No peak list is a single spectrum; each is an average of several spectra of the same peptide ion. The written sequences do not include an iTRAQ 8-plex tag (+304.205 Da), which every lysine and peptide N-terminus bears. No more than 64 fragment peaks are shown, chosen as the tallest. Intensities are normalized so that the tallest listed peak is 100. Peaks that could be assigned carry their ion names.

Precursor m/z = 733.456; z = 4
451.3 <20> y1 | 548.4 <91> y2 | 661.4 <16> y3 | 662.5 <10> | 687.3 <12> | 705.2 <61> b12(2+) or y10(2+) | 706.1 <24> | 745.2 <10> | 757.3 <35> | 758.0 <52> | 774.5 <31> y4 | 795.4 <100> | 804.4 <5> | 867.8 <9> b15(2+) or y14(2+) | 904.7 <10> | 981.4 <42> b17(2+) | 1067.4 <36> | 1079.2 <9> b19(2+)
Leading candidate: LLHGVTIASGGVLPNINPVLLPK (0.90)
Formula: C122[13C]14H232N34[15N]2O34 | Calculated monoisotopic mass: 2929.7942 Da | Matched intensity: 49% | Source protein: Probable histone H2A.5 (At5g27670, Q94F49) | Order not shown by the fragments: L1-N17, P18-V19

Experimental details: organism=Arabidopsis thaliana. Ion dissociation was performed by CID. The fragment scans are low resolution (about ±0.5 m/z).